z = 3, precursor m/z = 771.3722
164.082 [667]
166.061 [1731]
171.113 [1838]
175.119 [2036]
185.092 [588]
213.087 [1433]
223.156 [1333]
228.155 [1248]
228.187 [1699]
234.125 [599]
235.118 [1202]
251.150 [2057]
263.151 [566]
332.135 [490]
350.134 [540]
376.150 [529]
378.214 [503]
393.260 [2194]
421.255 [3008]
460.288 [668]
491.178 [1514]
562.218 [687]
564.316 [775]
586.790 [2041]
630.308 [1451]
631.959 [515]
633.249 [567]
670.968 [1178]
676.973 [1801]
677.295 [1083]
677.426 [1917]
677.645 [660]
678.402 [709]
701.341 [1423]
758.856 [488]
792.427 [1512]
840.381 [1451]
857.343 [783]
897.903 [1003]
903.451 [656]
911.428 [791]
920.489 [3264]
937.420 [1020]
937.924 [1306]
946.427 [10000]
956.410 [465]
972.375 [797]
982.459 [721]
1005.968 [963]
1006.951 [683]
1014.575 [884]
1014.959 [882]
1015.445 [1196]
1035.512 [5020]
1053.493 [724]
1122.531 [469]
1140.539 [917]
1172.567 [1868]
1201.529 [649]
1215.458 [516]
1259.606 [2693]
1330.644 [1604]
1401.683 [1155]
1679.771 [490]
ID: AVIHPDYDAASHDQDIM[Dioxidation]LLR (probable, 90%)
Formula: C99H154N28O34S; Monoisotopic mass: 2311.0903 Da; Share of listed intensity explained: 76%; Cleavages seen: 16 of 19; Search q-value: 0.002; Protein: Kallikrein-6 (KLK6, Q92876); Protein positions: 92-111; Species: Homo sapiens; Order not fixed by the main ion series: A1-V2, D15-I16
Assignments:
* 171.113 = b2
* 175.119 = y1
* 185.092 = internal-PD-CO
* 213.087 = internal-PD
* 223.156 = internal-IH-CO
* 235.118 = internal-HP
* 251.150 = internal-IH
* 350.134 = internal-YDA
* 376.150 = internal-PDY
* 393.260 = a4
* 421.255 = b4
* 491.178 = internal-PDYD
* 562.218 = internal-PDYDA
* 564.316 = y4
* 586.790 = y9^2
* 630.308 = y10^2
* 633.249 = internal-PDYDAA
* 676.973 = y17^3
* 701.341 = y12^2
* 758.856 = y13^2
* 792.427 = y6
* 840.381 = y14^2
* 897.903 = y15^2
* 903.451 = y7-NH3
* 911.428 = b8
* 920.489 = y7
* 937.420 = y16-H2O^2
* 937.924 = y16-NH3^2
* 946.427 = y16^2
* 956.410 = b17^2
* 982.459 = b9
* 1014.959 = y17^2
* 1035.512 = y8
* 1053.493 = b10
* 1122.531 = b11-H2O
* 1140.539 = b11
* 1172.567 = y9
* 1259.606 = y10
* 1330.644 = y11
* 1401.683 = y12
* 1679.771 = y14

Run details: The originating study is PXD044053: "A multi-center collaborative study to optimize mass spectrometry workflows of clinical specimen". In terms of species, the sample is from Homo sapiens. Enzymatic digestion was performed using trypsin. Precursors were fragmented using HCD.